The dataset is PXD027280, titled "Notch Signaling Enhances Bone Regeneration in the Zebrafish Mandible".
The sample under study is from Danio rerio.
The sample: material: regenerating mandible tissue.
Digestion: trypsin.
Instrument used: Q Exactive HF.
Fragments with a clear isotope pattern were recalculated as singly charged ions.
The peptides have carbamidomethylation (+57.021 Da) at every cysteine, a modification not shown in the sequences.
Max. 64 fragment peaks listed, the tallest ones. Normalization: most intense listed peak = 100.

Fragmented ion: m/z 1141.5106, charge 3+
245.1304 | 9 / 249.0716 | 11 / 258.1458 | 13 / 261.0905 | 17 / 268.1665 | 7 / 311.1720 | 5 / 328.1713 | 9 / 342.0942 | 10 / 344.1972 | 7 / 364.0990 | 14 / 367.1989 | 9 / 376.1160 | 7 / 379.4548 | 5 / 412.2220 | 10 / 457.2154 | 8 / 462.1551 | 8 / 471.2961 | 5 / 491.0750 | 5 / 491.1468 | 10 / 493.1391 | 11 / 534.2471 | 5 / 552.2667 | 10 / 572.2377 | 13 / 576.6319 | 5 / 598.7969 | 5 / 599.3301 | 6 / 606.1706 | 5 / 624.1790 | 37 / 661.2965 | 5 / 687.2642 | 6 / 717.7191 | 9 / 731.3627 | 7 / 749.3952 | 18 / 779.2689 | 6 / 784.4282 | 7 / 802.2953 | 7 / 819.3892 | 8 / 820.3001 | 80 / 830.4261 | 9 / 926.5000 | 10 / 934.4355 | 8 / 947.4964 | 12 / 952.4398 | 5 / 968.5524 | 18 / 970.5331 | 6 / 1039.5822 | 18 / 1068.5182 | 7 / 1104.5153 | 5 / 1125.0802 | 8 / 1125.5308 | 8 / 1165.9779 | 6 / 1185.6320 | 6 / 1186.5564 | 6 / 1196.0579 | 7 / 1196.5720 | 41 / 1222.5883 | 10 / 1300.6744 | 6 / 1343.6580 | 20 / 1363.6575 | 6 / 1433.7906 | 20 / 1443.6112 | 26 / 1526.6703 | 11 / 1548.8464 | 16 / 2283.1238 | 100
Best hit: VNPTPVFYNKPPEIDITCWDTDPVMEDDD, probability 90%
Mods: only the fixed ones | Theoretical neutral mass: 3421.5006 Da | Precursor mass error: +2.7 ppm | Backbone bonds with an ion: 7 of 28 | Organism: Danio rerio | Neutral mass: 3421.510 Da | Stretches of unproven order: V1-P3, P5-D22, P23-V24
Peak identities: 249.0716 (y2) | 311.1720 (b3) | 328.1713 (int PVM) | 344.1972 (int PVF) | 364.0990 (y3) | 376.1160 (int MED) | 412.2220 (b4) | 491.1468 (int MEDD) | 493.1391 (y4) | 552.2667 (int PPEID) | 572.2377 (int PVMED) | 606.1706 (y5-H2O) | 624.1790 (y5) | 687.2642 (int PVMEDD) | 749.3952 (int PVFYNK) | 802.2953 (y7-H2O) | 820.3001 (y7)